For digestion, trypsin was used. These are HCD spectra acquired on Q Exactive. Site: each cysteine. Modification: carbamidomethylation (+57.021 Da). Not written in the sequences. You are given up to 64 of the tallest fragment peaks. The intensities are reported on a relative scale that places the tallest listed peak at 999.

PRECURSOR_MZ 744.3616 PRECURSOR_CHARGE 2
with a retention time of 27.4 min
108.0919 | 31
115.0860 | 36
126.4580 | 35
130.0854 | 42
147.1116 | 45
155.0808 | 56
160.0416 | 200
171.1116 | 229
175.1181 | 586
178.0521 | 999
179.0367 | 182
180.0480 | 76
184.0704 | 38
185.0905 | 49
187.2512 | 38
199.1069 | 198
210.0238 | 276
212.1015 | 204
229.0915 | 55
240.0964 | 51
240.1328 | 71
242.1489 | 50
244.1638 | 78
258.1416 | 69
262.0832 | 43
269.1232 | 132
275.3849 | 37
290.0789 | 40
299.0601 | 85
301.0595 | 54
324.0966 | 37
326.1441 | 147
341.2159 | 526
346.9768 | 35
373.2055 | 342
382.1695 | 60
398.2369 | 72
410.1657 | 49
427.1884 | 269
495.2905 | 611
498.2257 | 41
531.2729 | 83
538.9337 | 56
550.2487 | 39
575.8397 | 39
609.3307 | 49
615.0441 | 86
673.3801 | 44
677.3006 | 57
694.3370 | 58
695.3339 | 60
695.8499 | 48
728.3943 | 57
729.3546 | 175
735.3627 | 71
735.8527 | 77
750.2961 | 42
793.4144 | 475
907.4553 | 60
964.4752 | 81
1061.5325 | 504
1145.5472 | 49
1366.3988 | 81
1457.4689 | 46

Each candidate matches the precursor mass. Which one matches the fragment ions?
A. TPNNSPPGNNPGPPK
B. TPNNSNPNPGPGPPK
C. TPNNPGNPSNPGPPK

TPNNPGNPSNPGPPK, labeled C. Counting the matched b and y ions gives 10 for A, 9 for B and 13 for C.

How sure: 99%
Fragment assignments: y1-NH3+ 130.0854 | y1+ 147.1116 | internal PG 155.0808 | a2+ 171.1116 | internal PS 185.0905 | b2+ 199.1069 | internal PN 212.1015 | internal NN 229.0915 | y2+ 244.1638 | internal NPG 269.1232 | internal PNN 326.1441 | y3+ 341.2159 | y4+ 398.2369 | b4-NH3+ 410.1657 | b4+ 427.1884 | y5+ 495.2905 | y11++ 531.2729 | y6+ 609.3307 | b7-H2O+ 677.3006 | prec-NH3++ 735.8527 | y8+ 793.4144 | y9+ 907.4553 | y10+ 964.4752 | y11+ 1061.5325